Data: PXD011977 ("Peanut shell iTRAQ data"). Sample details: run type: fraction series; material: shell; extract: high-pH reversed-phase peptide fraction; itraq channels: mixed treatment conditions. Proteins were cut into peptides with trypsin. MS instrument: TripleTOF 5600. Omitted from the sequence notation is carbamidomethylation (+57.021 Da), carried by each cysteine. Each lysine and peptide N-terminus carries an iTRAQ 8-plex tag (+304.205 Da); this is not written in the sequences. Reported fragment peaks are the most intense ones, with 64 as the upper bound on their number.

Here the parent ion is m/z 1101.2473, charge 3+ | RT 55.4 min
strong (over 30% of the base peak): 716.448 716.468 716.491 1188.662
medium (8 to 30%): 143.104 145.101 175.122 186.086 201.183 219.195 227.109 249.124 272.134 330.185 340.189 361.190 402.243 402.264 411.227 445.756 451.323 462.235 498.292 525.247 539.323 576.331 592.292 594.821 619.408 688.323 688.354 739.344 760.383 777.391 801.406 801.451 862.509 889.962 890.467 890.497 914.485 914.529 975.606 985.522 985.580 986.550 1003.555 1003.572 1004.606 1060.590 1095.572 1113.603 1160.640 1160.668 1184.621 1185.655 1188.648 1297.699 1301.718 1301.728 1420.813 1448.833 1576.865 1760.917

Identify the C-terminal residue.
Arginine [R].

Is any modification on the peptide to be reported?
Modifications to report: none.

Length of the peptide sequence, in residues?
Residue count: 27.

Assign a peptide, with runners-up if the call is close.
{"RDSNLIGQLFQSDPELAQAILGNDLNR": 0.99}

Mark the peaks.
175.122 = y1+, 186.086 = int(GQ), 272.134 = y2-NH3+, 402.243 = y3+, 445.756 = b5++, 576.331 = b2+, 594.821 = b8++, 688.323 = y6+, 760.383 = b4-NH3+, 777.391 = b4+, 801.406 = y7+, 889.962 = b13++, 890.467 = b13++ iso1, 890.497 = b5+, 914.485 = y8+, 985.522 = y9+, 985.580 = b6-H2O+, 986.550 = b6-NH3+, 1003.572 = b6+, 1060.590 = b7+, 1095.572 = parent-NH3+++, 1113.603 = y10+, 1160.640 = a8+, 1184.621 = y11+, 1185.655 = b19-H2O++, 1188.662 = b8+, 1297.699 = y12+, 1301.728 = b9+, 1420.813 = a10+, 1448.833 = b10+, 1576.865 = b11+, 1760.917 = b13-H2O+